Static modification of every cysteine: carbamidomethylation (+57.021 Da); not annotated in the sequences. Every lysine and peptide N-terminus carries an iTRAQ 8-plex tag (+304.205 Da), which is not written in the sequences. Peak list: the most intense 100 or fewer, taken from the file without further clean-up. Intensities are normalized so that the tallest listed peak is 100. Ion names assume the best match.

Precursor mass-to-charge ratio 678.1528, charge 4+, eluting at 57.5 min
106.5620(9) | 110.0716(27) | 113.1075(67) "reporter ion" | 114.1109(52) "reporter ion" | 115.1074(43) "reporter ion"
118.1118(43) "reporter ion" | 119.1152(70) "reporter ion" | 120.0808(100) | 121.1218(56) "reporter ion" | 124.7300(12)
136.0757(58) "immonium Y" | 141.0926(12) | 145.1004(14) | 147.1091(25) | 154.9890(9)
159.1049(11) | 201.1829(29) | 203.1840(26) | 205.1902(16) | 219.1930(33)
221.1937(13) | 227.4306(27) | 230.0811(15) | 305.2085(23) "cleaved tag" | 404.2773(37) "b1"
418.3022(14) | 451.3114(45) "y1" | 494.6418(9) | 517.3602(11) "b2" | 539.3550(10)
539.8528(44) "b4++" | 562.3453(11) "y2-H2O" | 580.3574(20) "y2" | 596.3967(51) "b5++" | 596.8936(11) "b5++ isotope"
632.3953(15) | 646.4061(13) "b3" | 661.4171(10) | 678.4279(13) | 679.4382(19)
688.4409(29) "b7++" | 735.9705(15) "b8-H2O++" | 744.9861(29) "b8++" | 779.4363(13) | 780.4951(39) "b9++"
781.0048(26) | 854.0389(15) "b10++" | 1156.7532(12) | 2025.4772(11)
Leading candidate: VLEKLPSLAFLYM[Oxidation]EK [99%]
Modified residues: oxidation on M13; Molecular formula: C106[13C]21H209N26[15N]3O32S; Precursor mass error: -4.9 ppm; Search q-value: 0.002; Organism: Capra hircus; Precursor neutral mass: 2708.582 Da

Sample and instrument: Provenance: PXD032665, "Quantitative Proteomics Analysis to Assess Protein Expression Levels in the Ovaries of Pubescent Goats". The sample was taken from Capra hircus. Sample details: strain: Anhui white goat; material: ovary; itraq mix: prepubertal and pubertal ovaries. Protease used: trypsin. Acquisition was done on Q Exactive HF.